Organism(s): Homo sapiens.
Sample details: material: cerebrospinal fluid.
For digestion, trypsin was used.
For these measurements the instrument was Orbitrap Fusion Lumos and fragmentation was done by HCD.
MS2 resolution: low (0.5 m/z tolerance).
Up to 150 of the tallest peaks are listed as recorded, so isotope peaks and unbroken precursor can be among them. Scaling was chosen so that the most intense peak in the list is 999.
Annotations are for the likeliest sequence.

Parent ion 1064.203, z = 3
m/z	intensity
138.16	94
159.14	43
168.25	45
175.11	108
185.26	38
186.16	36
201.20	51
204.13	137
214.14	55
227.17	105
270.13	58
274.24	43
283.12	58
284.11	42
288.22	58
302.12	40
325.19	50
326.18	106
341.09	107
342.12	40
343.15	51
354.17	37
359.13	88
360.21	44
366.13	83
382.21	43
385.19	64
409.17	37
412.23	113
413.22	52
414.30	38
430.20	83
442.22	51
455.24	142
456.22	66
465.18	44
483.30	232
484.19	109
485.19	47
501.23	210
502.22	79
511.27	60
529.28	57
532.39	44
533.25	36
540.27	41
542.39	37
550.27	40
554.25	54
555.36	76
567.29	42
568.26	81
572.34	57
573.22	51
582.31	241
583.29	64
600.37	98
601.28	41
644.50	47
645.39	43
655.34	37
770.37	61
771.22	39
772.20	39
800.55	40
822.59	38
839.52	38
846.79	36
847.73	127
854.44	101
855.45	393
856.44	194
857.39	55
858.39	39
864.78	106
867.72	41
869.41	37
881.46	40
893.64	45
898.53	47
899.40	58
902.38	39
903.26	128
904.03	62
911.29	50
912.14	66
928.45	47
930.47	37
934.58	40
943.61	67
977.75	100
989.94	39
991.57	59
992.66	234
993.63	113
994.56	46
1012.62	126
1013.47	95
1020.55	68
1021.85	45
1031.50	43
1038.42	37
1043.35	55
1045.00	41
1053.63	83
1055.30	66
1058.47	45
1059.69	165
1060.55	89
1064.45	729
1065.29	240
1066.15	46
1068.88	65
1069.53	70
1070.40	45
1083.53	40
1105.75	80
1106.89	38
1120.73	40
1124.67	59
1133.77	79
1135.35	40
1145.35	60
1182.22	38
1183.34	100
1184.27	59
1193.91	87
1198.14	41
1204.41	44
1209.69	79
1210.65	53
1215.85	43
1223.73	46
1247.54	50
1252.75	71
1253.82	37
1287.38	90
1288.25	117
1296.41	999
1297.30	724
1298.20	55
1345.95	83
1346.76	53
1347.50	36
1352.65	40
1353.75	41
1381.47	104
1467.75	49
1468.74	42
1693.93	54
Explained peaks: 159.14 b2, 175.11 y1, 270.13 b3-H2O, 288.22 b3, 341.09 b4-H2O, 359.13 b4, 412.23 b5-H2O, 430.20 b5, 483.30 b6-H2O, 501.23 b6, 502.22 b6 13C, 532.39 y4, 582.31 b7-H2O, 583.29 b7-H2O 13C, 600.37 b7, 601.28 b7 13C, 847.73 y14^2+, 855.45 y7, 856.44 y7 13C, 864.78 y22^3+, 992.66 y8, 993.63 y8 13C, 1012.62 y17^2+, 1105.75 y9, 1106.89 y9 13C, 1183.34 y20^2+, 1252.75 y10, 1253.82 y10 13C, 1287.38 y22-H2O^2+, 1296.41 y22^2+, 1345.95 y23^2+, 1353.75 y11, 1381.47 y24^2+, 1467.75 y12, 1468.74 y12 13C, 1693.93 y14
Proposed sequence: GTEAAAVPEVELSDQPENTFLHPIIQ(+0.98)IDR (0.90)
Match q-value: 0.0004; From protein: Thyroxine-binding globulin (SERPINA7, P05543); Protein's organism: Homo sapiens